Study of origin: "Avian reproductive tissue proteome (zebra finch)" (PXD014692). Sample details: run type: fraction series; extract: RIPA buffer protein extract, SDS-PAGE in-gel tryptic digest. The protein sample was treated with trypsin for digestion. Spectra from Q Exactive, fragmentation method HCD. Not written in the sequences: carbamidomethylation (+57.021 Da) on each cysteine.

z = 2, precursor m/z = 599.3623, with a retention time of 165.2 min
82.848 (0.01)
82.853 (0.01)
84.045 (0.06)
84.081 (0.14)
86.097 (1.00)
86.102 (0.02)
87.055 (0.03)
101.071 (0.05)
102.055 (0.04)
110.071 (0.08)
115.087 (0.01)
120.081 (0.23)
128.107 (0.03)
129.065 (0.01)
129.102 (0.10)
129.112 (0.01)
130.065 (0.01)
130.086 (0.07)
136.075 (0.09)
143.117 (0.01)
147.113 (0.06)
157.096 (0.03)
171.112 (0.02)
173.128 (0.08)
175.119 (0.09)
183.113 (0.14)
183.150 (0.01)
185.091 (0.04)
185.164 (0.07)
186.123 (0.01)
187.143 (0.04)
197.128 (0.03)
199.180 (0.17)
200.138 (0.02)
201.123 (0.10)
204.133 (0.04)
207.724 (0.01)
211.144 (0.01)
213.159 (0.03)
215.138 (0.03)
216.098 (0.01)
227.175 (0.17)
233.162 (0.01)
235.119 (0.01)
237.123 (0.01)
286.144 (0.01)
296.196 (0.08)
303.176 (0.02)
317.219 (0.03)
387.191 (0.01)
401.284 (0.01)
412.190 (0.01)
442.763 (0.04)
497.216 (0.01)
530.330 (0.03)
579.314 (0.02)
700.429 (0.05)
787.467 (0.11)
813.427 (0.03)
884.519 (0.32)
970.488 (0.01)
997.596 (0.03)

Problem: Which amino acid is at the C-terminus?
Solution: That is arginine (R).

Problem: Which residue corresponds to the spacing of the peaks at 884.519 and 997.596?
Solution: The two peaks differ by 113.077; this matches leucine or isoleucine (L/I), residue mass 113.084.

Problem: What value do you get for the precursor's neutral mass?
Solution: 1196.710 Da. Working: subtract the proton mass 1.00728 from the m/z, then multiply by 2.

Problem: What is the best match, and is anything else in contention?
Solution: VTLPSGLEILR, 0.99

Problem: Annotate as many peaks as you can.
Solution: 84.05: imm E-H2O | 86.10: imm L/I | 102.06: imm E | 129.11: imm R | 143.12: internal GL-CO | 157.10: internal PS-CO | 171.11: internal GL | 173.13: a2 | 175.12: y1 | 183.11: b2-H2O | 183.15: internal LP-CO | 185.09: internal PS | 187.14: internal TL-CO | 197.13: internal TL-H2O | 199.18: internal IL-CO | 201.12: b2 | 211.14: internal LP | 215.14: internal TL | 227.18: internal IL | 296.20: b3-H2O | 401.28: y3 | 442.76: y8++ | 530.33: y4 | 700.43: y6 | 787.47: y7 | 884.52: y8 | 997.60: y9

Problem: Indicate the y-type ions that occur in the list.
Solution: y1, y3, y4, y6, y7, y8 and y9.

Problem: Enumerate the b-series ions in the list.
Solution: b2.

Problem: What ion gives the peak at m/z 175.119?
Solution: The peak at m/z 175.119 is y1: the last residue (R), charge 1+.